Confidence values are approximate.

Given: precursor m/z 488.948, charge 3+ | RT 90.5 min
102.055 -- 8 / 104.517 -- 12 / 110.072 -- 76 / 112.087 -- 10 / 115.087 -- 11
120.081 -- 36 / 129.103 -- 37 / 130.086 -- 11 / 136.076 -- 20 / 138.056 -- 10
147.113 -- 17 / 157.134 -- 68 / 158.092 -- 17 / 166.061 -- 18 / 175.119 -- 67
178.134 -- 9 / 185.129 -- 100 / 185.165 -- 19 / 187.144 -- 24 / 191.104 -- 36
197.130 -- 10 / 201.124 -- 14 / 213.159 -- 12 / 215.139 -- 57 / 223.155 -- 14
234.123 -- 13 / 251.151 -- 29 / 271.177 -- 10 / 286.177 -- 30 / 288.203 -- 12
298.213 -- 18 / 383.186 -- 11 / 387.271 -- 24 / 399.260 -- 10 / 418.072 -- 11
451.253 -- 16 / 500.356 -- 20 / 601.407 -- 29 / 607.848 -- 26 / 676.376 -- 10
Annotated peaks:
y1 +R	175.119
y2 +L	288.203
y3 +V	387.271
y4 +L	500.356
y5 +T	601.407
y10++	607.848
y11++ +H	676.376
y11+++	451.253
b2 +LH	251.151
b6++	383.186
y1-NH3	158.092
y2-NH3	271.177
a2	223.155
immonium E	102.055
immonium H	110.072
immonium R-NH3	112.087
Top hit: LHNRDEVTLVLR, firm
Monoisotopic mass: 1463.8209 Da | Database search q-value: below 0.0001 | Protein: DNA-directed RNA polymerase subunit alpha (rpoA, P0A4E6) | Protein's organism: Bordetella bronchiseptica | Order not shown by the fragments: N3-E6

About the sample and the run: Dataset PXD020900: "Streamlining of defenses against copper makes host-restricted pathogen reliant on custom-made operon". Sample species: Bordetella bronchiseptica. Experimental condition: material: cells; medium: Stainer-Scholte medium. Enzymatic digestion was performed using trypsin. Mass spectrometer used: Q Exactive.